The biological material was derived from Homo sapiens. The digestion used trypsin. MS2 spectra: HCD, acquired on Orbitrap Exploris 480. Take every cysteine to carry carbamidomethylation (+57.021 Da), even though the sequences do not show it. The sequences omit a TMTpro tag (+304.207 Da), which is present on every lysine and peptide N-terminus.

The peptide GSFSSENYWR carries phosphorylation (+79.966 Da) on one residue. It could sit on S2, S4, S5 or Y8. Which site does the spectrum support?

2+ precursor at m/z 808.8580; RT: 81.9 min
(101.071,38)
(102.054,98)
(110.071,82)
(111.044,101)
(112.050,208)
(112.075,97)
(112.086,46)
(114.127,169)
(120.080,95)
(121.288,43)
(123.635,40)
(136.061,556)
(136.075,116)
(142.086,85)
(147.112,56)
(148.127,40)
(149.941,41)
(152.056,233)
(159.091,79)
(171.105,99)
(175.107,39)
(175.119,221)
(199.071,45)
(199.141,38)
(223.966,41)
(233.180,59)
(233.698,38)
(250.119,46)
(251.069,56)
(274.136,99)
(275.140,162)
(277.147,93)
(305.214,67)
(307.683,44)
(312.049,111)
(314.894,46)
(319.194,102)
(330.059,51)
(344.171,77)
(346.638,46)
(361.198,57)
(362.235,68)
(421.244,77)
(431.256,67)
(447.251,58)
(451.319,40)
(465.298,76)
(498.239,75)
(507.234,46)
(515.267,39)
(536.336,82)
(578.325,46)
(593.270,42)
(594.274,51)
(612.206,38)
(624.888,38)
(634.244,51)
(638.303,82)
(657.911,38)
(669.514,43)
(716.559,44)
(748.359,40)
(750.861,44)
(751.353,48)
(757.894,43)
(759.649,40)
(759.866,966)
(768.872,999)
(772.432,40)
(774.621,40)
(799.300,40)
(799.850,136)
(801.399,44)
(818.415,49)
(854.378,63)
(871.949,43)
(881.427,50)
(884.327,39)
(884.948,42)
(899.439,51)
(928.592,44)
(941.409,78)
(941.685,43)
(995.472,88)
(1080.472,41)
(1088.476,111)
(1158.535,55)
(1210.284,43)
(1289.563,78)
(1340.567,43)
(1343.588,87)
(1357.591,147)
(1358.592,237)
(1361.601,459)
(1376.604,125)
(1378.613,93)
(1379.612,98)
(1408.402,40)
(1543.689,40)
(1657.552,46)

Ion evidence (y7 at 941.409 and y8 at 1088.476) fits S2, not S4. A modification at S2 accounts for y6 at 854.378, y7 at 941.409 and y8 at 1088.476, whereas one at S5 does not. A modification at S2 accounts for y4 at 638.303, y7 at 941.409 and y8 at 1088.476, whereas one at Y8 does not. Modified at S2: GS[Phospho]FSSENYWR.

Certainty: confident
Annotated peaks: Imm-E at 102.054, Imm-R-NH3 at 112.086, Imm-F at 120.080, Imm-Y at 136.075, Imm-W at 159.091, y1 at 175.119, tag ion at 305.214, y2-NH3 at 344.171, y2 at 361.198, b1 at 362.235, b2-H3PO4 at 431.256, y3-NH3 at 507.234, b3-H3PO4 at 578.325, y4 at 638.303, prec-H3PO4++ at 759.866, prec-H2O++ at 799.850, y6 at 854.378, b6-H3PO4 at 881.427, y7 at 941.409, b7-H3PO4 at 995.472, y8 at 1088.476, b8-H3PO4 at 1158.535